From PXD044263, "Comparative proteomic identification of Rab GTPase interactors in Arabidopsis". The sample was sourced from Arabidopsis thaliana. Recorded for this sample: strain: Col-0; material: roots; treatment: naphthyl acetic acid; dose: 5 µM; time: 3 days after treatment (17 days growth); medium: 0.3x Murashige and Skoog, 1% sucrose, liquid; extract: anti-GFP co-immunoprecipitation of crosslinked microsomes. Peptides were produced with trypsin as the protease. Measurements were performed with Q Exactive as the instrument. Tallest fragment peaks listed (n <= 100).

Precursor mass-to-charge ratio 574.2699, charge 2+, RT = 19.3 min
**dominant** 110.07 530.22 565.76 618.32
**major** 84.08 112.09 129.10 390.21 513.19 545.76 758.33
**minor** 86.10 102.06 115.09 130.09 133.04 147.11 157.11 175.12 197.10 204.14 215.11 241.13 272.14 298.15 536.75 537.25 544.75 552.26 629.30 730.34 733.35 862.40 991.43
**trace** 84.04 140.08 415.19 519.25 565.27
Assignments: imm E-H2O (84.04); imm E (102.06); imm R-NH3 (112.09); y2-NH3 (215.11); y3-NH3 (272.14); y4 (390.21); b3 (415.19); b4-NH3 (513.19); y5 (519.25); b4 (530.22); b9++ (536.75); parent-H2O++ (565.27); parent-NH3++ (565.76); y6 (618.32); b5 (629.30); a6 (730.34); y7 (733.35); b6 (758.33); y8 (862.40); y9 (991.43)
Candidates, best first: {"REEDVETGRG": 0.99}
Theoretical neutral mass: 1146.5265 Da
Bonds covered: 7 of 9
Measured neutral mass: 1146.525 Da